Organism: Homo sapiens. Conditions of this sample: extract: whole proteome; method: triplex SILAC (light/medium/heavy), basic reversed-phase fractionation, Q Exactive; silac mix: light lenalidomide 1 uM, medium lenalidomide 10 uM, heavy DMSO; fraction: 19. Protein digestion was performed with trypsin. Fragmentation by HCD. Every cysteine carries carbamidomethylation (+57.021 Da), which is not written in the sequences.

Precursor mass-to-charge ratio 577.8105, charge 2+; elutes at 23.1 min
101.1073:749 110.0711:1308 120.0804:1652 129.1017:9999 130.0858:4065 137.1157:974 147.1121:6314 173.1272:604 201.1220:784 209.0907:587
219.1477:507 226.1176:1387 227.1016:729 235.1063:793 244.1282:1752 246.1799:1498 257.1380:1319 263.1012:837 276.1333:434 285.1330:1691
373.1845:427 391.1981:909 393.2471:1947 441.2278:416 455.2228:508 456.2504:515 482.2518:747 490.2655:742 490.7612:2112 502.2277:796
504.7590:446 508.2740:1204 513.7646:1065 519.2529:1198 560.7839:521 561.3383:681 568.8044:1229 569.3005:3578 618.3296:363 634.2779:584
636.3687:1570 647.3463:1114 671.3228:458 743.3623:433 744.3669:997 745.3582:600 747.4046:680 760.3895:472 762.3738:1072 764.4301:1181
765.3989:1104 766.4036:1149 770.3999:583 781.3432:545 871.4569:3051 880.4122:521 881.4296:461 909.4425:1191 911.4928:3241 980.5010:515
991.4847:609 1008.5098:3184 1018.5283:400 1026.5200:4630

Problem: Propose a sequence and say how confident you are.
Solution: KDFQKDFVK
How sure: secure, 99%

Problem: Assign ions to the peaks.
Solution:
101.1073,a1
120.0804,imm. F
129.1017,y1-H2O
130.0858,y1-NH3
147.1121,y1
226.1176,b2-H2O
227.1016,b2-NH3
235.1063,DF-CO internal
244.1282,b2
246.1799,y2
263.1012,DF internal
276.1333,FQ internal
373.1845,b3-H2O
391.1981,b3
393.2471,y3
455.2228,b7²⁺
456.2504,y7²⁺
490.2655,y4-H2O
502.2277,b4-NH3
504.7590,b8²⁺
508.2740,y4
513.7646,y8²⁺
519.2529,b4
568.8044,parent-H2O²⁺
569.3005,parent-NH3²⁺
636.3687,y5
647.3463,b5
744.3669,b6-H2O
747.4046,y6-NH3
762.3738,b6
764.4301,y6
909.4425,b7
911.4928,y7
991.4847,b8-NH3
1008.5098,b8
1026.5200,y8

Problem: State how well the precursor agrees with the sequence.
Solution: The error is -5.8 ppm, given a calculated m/z of 577.8139.